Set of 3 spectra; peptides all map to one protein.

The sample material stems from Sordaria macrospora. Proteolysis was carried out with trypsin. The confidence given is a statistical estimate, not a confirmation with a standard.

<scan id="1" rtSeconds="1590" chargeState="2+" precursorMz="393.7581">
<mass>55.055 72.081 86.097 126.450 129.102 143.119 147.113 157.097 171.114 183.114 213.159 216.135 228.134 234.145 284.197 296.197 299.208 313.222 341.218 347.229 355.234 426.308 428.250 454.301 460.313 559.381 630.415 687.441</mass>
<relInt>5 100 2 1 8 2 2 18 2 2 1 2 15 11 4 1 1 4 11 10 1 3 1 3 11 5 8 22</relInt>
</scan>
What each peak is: 72.081 [V immonium]; 86.097 [L/I immonium]; 129.102 [a2]; 143.119 [AV-CO internal]; 147.113 [y1]; 157.097 [b2]; 171.114 [AV internal]; 213.159 [VL internal]; 216.135 [y2-H2O]; 228.134 [b3]; 234.145 [y2]; 284.197 [AVL internal]; 341.218 [GAVL internal]; 347.229 [y3]; 460.313 [y4]; 559.381 [y5]; 630.415 [y6]; 687.441 [y7]
ID: VGAVLLSK - 99%

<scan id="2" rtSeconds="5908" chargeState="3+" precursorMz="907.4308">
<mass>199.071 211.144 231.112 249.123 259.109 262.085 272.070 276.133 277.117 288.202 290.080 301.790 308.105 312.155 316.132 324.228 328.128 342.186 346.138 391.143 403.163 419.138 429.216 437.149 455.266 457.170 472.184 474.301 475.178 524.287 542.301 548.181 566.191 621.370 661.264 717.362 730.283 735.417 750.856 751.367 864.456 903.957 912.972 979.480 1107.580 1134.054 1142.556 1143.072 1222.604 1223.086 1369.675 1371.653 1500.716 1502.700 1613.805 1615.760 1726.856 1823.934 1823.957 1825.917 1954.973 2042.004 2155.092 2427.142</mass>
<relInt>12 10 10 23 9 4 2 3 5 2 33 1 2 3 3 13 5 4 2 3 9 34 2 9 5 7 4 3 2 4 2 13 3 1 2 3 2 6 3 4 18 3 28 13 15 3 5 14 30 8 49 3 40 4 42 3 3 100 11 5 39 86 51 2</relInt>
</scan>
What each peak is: 211.144 [PI internal]; 249.123 [a2]; 259.109 [b2-H2O]; 262.085 [C(+57.02)E-CO internal]; 272.070 [C(+57.02)E-H2O internal]; 277.117 [b2]; 288.202 [y2]; 290.080 [C(+57.02)E internal]; 308.105 [FC(+57.02) internal]; 316.132 [SMP internal]; 324.228 [PIL internal]; 342.186 [MPI internal]; 403.163 [C(+57.02)EL internal]; 419.138 [b3-H2O]; 429.216 [LSMP internal]; 437.149 [b3]; 455.266 [MPIL internal]; 474.301 [y4]; 548.181 [b4-H2O]; 566.191 [b4]; 621.370 [y5]; 661.264 [b5-H2O]; 717.362 [PILMFD internal]; 735.417 [y6]; 750.856 [y12^2]; 864.456 [y7]; 903.957 [y15-NH3^2]; 979.480 [y8]; 1107.580 [y9]; 1134.054 [y19-NH3^2]; 1142.556 [y19^2]; 1222.604 [y10]; 1369.675 [y11]; 1500.716 [y12]; 1613.805 [y13]; 1823.934 [y15]; 1954.973 [y16]; 2042.004 [y17]; 2155.092 [y18]; 2427.142 [y20-NH3]
ID: EFC(+57.02)ELSMPILMFDKDENFSVLR - 99%

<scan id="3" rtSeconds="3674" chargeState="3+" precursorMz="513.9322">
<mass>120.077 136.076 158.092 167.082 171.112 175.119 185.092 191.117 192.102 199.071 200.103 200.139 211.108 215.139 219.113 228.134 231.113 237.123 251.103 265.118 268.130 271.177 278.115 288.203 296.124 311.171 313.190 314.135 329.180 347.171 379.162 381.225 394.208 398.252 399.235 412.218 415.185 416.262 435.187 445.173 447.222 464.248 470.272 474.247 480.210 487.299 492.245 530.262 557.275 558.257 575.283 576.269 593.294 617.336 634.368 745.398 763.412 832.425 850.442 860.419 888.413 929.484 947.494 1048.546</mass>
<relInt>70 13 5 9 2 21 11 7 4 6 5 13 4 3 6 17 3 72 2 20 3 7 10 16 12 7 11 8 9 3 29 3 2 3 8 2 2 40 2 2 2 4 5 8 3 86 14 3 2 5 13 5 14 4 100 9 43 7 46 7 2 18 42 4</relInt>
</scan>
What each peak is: 136.076 [Y immonium]; 158.092 [y1-NH3]; 167.082 [PS-H2O internal]; 175.119 [y1]; 185.092 [PS internal]; 191.117 [FA-CO internal]; 200.103 [AQ internal]; 200.139 [NL-CO internal]; 215.139 [LT internal]; 219.113 [FA internal]; 228.134 [NL internal]; 237.123 [a2]; 265.118 [b2]; 271.177 [y2-NH3]; 278.115 [YN internal]; 288.203 [y2]; 296.124 [PSE-H2O internal]; 311.171 [NLT-H2O internal]; 313.190 [AQL internal]; 314.135 [PSE internal]; 329.180 [NLT internal]; 347.171 [FAQ internal]; 379.162 [b3]; 398.252 [y3-H2O]; 399.235 [y3-NH3]; 415.185 [TPSE internal]; 416.262 [y3]; 435.187 [SEFA internal]; 464.248 [a4]; 470.272 [y4-NH3]; 474.247 [y8^2]; 487.299 [y4]; 492.245 [b4]; 575.283 [b5-H2O]; 576.269 [b5-NH3]; 593.294 [b5]; 617.336 [y5-NH3]; 634.368 [y5]; 745.398 [y6-H2O]; 763.412 [y6]; 832.425 [y7-H2O]; 850.442 [y7]; 888.413 [b8-H2O]; 929.484 [y8-H2O]; 947.494 [y8]; 1048.546 [y9]
ID: TYNLTPSEFAQLR - 99%

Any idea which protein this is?
CMP/dCMP-type deaminase domain-containing protein (SMACR_12837, A0A8S8ZZ39).

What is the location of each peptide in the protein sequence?
TYNLTPSEFAQLR (23-35), VGAVLLSK (54-61), EFCELSMPILMFDKDENFSVLR (139-160).

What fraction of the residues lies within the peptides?
24% of the protein: 43 of 179 residues.